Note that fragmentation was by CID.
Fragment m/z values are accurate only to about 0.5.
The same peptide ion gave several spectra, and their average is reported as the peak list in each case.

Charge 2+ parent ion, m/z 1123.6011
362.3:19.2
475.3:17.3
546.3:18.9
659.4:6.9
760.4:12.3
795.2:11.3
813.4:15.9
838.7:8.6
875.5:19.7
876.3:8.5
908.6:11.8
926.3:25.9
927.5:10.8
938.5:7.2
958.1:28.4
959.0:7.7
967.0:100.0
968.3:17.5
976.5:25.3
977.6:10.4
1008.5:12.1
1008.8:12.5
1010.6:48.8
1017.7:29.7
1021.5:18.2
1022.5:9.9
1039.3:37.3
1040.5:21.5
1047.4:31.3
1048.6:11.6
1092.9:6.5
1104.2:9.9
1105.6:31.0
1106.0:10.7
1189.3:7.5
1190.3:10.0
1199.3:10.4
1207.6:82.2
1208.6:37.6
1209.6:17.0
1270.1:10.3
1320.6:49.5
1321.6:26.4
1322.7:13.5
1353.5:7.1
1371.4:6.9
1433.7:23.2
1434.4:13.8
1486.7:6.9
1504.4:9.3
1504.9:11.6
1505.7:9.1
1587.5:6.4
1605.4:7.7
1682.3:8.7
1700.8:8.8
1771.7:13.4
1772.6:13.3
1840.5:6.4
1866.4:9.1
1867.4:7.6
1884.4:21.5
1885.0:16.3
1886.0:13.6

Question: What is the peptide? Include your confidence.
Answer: VITPETTALLC(cam)ATDTLALGASK (confident, 99%)

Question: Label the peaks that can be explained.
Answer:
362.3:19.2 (y4)
475.3:17.3 (y5)
546.3:18.9 (y6)
659.4:6.9 (y7)
760.4:12.3 (y8)
795.2:11.3 (unassigned)
813.4:15.9 (b8)
838.7:8.6 (unassigned)
875.5:19.7 (y9)
876.3:8.5 (unassigned)
908.6:11.8 (b9-H2O)
926.3:25.9 (unassigned)
927.5:10.8 (unassigned)
938.5:7.2 (unassigned)
958.1:28.4 (y19-H2O++)
959.0:7.7 (unassigned)
967.0:100.0 (y19++)
968.3:17.5 (unassigned)
976.5:25.3 (y10)
977.6:10.4 (y10 iso1)
1008.5:12.1 (y20-H2O++)
1008.8:12.5 (unassigned)
1010.6:48.8 (unassigned)
1017.7:29.7 (y20++)
1021.5:18.2 (b10-H2O)
1022.5:9.9 (b10-H2O iso1)
1039.3:37.3 (unassigned)
1040.5:21.5 (unassigned)
1047.4:31.3 (y11)
1048.6:11.6 (y11 iso1)
1092.9:6.5 (unassigned)
1104.2:9.9 (unassigned)
1105.6:31.0 (unassigned)
1106.0:10.7 (unassigned)
1189.3:7.5 (unassigned)
1190.3:10.0 (unassigned)
1199.3:10.4 (unassigned)
1207.6:82.2 (y12)
1208.6:37.6 (y12 iso1)
1209.6:17.0 (unassigned)
1270.1:10.3 (unassigned)
1320.6:49.5 (y13)
1321.6:26.4 (y13 iso1)
1322.7:13.5 (unassigned)
1353.5:7.1 (unassigned)
1371.4:6.9 (unassigned)
1433.7:23.2 (y14)
1434.4:13.8 (unassigned)
1486.7:6.9 (b14)
1504.4:9.3 (unassigned)
1504.9:11.6 (y15)
1505.7:9.1 (unassigned)
1587.5:6.4 (unassigned)
1605.4:7.7 (unassigned)
1682.3:8.7 (unassigned)
1700.8:8.8 (b16)
1771.7:13.4 (unassigned)
1772.6:13.3 (unassigned)
1840.5:6.4 (unassigned)
1866.4:9.1 (unassigned)
1867.4:7.6 (unassigned)
1884.4:21.5 (unassigned)
1885.0:16.3 (b18)
1886.0:13.6 (b18 iso1)

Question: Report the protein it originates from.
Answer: HTH-type transcriptional regulator TreR (treR, P36673), residues 228 to 249.

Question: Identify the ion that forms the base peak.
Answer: That peak, m/z 967.0, is y19++: the last 19 residues (PETTALLCATDTLALGASK), charge 2+.

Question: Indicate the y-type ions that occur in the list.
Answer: y4, y5, y6, y7, y8, y9, y10, y11, y12, y13, y14, y15, y19 and y20.